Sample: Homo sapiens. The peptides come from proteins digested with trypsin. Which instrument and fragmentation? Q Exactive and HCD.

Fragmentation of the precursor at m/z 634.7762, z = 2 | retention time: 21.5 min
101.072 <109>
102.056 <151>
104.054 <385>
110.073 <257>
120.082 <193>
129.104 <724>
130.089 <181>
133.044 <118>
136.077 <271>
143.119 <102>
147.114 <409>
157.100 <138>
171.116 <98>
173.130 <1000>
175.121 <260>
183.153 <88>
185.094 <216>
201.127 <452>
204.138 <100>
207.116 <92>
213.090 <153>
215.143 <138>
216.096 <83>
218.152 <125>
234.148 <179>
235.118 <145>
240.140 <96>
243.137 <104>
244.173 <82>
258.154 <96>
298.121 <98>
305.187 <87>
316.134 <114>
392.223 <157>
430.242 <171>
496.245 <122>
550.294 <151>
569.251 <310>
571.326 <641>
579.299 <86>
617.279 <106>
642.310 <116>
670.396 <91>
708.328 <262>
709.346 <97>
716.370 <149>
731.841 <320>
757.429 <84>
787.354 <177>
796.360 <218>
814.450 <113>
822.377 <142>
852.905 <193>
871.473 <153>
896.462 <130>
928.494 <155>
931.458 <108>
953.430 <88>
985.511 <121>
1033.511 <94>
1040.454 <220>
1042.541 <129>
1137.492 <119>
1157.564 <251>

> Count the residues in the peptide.
Length: 11 residues.

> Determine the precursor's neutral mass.
First m/z − 1.00728, then × 2: 1267.538 Da.

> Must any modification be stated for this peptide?
No, there is none to report.

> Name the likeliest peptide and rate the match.
MPSMNPDGYEK 99%

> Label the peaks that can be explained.
102.056  E immonium
104.054  M immonium
129.104  y1-H2O
130.089  y1-NH3
136.077  Y immonium
147.114  y1
298.121  b3-H2O
316.134  b3
496.245  y4
569.251  y10^2+
708.328  y6
822.377  y7
953.430  y8
1040.454  y9
1137.492  y10